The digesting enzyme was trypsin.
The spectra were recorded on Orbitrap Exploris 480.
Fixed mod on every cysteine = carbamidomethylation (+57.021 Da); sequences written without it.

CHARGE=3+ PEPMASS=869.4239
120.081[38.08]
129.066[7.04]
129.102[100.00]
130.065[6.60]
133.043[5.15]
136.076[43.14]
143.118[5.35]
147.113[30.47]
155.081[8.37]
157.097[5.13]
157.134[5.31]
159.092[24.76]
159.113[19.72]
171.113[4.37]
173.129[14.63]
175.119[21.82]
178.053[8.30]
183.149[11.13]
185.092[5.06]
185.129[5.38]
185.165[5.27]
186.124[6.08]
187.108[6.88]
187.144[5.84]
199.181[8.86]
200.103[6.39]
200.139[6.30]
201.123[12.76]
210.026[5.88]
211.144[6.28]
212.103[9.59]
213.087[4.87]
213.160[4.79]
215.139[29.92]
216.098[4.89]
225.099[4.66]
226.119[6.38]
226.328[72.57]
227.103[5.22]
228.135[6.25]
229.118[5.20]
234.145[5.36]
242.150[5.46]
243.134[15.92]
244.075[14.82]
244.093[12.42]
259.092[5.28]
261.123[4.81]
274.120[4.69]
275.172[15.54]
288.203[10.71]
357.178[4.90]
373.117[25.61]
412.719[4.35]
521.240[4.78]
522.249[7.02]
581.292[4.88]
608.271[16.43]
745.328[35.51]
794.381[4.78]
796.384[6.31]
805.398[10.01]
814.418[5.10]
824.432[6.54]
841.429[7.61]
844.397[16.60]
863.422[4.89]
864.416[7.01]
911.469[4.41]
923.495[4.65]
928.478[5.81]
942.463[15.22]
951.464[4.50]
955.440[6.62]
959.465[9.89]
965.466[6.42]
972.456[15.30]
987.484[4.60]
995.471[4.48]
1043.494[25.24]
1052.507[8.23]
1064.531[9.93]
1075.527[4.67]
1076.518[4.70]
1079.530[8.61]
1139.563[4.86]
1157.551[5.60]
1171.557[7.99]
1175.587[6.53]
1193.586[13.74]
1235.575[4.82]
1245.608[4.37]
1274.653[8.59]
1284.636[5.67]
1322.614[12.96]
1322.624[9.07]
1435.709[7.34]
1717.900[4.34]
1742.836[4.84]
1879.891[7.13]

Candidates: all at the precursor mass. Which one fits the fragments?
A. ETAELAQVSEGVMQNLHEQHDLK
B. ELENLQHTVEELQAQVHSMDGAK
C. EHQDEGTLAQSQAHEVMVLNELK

B fits best.

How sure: confident, 99%
Peak assignments: {"y1": 147.11, "y3": 275.17, "y5": 521.24, "y5++": 261.12, "y6": 608.27, "y7": 745.33, "y8": 844.40, "y9": 972.46, "y10": 1043.49, "y10++": 522.25, "y11": 1171.56, "y12": 1284.64, "y16": 1742.84, "y17": 1879.89, "b2": 243.13, "b7": 864.42, "b8": 965.47, "b9": 1064.53, "b10": 1193.59, "b11": 1322.62, "b12": 1435.71, "y1-H2O": 129.10, "y2-H2O": 200.14, "y2-NH3": 201.12, "y9-NH3": 955.44, "y18-H2O++": 995.47, "y19-NH3++": 1052.51, "b5-H2O": 581.29, "b20-H2O++": 1157.55, "a2": 215.14, "p-H2O+++": 863.42, "DGA internal": 244.09, "LEN internal": 357.18}